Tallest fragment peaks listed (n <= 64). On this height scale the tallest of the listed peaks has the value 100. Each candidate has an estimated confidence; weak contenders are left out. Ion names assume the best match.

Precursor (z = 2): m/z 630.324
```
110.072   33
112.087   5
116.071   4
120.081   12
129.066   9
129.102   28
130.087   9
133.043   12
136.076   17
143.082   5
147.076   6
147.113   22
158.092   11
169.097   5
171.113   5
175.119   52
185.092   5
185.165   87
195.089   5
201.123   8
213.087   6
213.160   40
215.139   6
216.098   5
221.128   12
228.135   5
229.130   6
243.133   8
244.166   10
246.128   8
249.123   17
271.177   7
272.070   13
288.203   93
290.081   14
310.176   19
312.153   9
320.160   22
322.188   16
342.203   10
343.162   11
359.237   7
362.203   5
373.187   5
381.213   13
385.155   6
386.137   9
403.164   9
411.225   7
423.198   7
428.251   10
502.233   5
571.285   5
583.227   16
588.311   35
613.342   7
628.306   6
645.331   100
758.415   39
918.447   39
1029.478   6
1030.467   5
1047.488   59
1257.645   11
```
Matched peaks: 645.331 [y6], 185.165 [a2], 1047.488 [y9], 175.119 [y1], 213.160 [b2], 918.447 [y8], 758.415 [y7], 588.311 [y5], 290.081 [int EC[Carbamidomethyl]], 272.070 [int EC[Carbamidomethyl]-H2O], 133.043 [imm(C(cam))], 158.092 [y1-NH3], 342.203 [b3], 403.164 [int IEC[Carbamidomethyl]], 243.133 [int IE], 628.306 [y6-NH3], 385.155 [int IEC[Carbamidomethyl]-H2O], 215.139 [int IE-CO], 1029.478 [y9-H2O], 1030.467 [y9-NH3], 571.285 [y5-NH3], 171.113 [int LG], 373.187 [y3-NH3], 216.098 [int TN], 112.087 [imm(R-NH3)], 502.233 [b4]
Suggested sequence: VIEC[Carbamidomethyl]LGPTNTR (confidence 99%)
PTMs: carbamidomethylation on C4 | Molecular formula: C52H90N16O18S | Backbone bonds with an ion: 6 of 10 | Precursor neutral mass: 1258.633 Da | Order taken from the database: V1-I2, P7-T10

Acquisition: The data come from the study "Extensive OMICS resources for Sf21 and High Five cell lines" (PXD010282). Species listed for the study: Spodoptera frugiperda and Trichoplusia ni. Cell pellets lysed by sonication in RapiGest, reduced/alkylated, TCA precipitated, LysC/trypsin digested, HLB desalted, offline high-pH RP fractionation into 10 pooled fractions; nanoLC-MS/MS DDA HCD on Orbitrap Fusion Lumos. Conditions of this sample: strain: Sf21; material: cells; extract: tryptic peptides, high pH reversed-phase prefractionated; method: MaxQuant Andromeda peak list, HCD FTMS. Peptides were generated by digestion with trypsin. Fragments with a clear isotope pattern were recalculated as singly charged ions.